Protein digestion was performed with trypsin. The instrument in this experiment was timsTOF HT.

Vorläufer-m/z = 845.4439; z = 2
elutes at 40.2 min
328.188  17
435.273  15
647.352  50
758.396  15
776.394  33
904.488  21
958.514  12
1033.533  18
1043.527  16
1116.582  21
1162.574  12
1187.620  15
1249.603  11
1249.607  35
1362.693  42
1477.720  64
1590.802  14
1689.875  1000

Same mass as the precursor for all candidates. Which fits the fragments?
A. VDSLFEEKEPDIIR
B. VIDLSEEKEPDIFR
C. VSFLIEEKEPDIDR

B, namely VIDLSEEKEPDIFR.

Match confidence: 0.99
Marked peaks: y3 = 435.273, y5 = 647.352, y6 = 776.394, y7 = 904.488, y8 = 1033.533, y9 = 1162.574, y10 = 1249.607, y11 = 1362.693, y12 = 1477.720, y13 = 1590.802, b3 = 328.188, b9 = 1043.527, parent = 1689.875
Apparently also in the isolation window: GGVYQAGTLSGNPLAMR, 2+, precursor 846.43. Ions: y7 = 758.396, y9 = 958.514, y11 = 1116.582, y12 = 1187.620